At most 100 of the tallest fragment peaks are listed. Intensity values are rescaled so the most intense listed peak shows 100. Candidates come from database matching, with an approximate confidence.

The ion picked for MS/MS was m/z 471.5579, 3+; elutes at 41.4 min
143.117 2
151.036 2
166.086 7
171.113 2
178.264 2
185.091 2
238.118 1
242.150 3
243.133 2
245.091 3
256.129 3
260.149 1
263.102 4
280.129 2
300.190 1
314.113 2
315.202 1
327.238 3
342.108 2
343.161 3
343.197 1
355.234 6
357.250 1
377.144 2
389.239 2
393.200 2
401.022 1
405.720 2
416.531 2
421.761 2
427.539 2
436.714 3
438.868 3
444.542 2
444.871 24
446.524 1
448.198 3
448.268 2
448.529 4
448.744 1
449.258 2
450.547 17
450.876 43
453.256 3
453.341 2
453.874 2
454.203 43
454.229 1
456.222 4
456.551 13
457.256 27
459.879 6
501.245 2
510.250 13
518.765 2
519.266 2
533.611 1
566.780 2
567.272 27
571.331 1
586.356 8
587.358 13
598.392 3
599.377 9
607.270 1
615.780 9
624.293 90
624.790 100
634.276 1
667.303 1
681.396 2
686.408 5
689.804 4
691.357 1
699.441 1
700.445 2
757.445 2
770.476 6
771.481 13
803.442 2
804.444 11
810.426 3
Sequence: KYINEHSFNNF (confidence 0.99)
Calculated mass: 1411.6521 Da; Precursor error: -0.1 ppm; Cleavages seen: 6 of 10; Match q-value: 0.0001; Protein match: Adenylate cyclase type 5 (ADCY5, O95622); Observed mass: 1411.652 Da; Residues the ladder does not order: K1-N4, E5-H6
Ions assigned: y1 (166.086) | y2 (280.129) | b4 2+ (260.149) | b6 2+ (393.200) | b7 2+ (436.714) | b8 2+ (510.250) | b9 2+ (567.272) | b10 2+ (624.293) | y2-NH3 (263.102) | y3-NH3 (377.144) | y10-NH3 2+ (634.276) | b8-H2O 2+ (501.245) | b10-NH3 2+ (615.780) | b10 2+ iso1 (624.790)
Likely also present: AVALPLQTK [z=2] - b2 (171.113) | b3 (242.150) | b4 (355.234) | y5 (586.356) | y6 (699.441) | y7 (770.476)

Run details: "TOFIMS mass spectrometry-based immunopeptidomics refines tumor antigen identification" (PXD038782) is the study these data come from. Taxon: Homo sapiens. Experimental condition: extract: HLA ligand immunoaffinity purification; method: Orbitrap Fusion Lumos DDA. These are peptides measured without any protease digest. Which fragmentation method? CID.